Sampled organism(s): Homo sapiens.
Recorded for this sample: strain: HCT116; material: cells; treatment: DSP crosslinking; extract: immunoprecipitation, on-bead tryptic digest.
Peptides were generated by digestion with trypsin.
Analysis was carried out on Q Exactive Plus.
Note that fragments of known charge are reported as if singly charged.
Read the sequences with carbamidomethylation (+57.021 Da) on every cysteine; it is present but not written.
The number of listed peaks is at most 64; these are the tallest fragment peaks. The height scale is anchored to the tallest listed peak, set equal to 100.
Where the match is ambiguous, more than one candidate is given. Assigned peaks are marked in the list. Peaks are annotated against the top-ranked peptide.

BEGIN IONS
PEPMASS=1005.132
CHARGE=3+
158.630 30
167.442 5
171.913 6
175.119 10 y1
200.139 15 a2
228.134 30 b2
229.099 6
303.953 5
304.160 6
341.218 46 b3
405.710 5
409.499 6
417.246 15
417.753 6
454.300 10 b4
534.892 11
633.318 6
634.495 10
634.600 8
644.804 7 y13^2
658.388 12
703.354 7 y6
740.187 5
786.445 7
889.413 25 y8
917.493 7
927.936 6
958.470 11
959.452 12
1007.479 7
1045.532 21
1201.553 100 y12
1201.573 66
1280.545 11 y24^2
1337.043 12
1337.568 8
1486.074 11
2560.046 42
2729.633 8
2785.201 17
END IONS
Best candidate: NLLIYEEHSPPEESSSPGSAGELGGWDR 90%
PTMs: none | Bonds covered: 8 of 27 | Protein's organism: Homo sapiens | Neutral mass: 3012.374 Da